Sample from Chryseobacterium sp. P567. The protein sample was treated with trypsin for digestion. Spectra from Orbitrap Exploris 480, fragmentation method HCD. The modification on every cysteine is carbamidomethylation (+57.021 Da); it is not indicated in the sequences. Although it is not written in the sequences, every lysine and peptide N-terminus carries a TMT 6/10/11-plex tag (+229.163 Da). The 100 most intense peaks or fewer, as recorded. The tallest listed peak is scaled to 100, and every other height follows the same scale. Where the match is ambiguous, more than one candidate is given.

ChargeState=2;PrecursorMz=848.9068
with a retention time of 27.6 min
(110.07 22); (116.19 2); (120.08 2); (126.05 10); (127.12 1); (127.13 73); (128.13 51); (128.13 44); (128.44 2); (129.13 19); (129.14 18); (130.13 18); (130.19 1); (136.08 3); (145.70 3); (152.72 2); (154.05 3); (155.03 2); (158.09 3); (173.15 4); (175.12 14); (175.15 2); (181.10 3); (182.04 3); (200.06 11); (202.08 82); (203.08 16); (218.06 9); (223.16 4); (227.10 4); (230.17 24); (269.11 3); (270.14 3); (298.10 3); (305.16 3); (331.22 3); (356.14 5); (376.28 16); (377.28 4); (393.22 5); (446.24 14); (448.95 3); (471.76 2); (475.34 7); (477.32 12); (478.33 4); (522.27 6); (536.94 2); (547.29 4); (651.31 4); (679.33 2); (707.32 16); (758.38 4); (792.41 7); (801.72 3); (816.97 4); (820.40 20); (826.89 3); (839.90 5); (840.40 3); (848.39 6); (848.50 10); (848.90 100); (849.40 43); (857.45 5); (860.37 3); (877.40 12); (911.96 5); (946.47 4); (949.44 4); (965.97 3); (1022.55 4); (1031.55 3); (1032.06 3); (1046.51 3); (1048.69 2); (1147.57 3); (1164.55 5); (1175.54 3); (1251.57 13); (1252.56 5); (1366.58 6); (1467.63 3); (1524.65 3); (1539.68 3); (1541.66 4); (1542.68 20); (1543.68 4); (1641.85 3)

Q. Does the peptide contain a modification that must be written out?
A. No reportable modification.

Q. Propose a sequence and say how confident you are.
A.
1. TDTCIPEEEAFR, confident, 99%

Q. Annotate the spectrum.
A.
| m/z | ion |
|---|---|
| 120.08 | imm(F) |
| 127.12 | reporter ion |
| 127.13 | reporter ion |
| 128.13 | reporter ion |
| 128.13 | reporter ion |
| 129.13 | reporter ion |
| 129.14 | reporter ion |
| 130.13 | reporter ion |
| 158.09 | y1-17 |
| 175.12 | y1 |
| 230.17 | cleaved tag |
| 305.16 | y2-17 |
| 331.22 | b1 |
| 356.14 | internal-PEE |
| 393.22 | y3 |
| 446.24 | b2 |
| 522.27 | y4 |
| 547.29 | b3 |
| 651.31 | y5 |
| 679.33 | a4 |
| 707.32 | b4 |
| 792.41 | a5 |
| 820.40 | b5 |
| 839.90 | precursor-18(2+) |
| 848.90 | precursor(2+) |
| 849.40 | precursor(2+) isotope |
| 860.37 | y7-17 |
| 877.40 | y7 |
| 1046.51 | b7 |
| 1175.54 | b8 |
| 1251.57 | y10 |
| 1366.58 | y11 |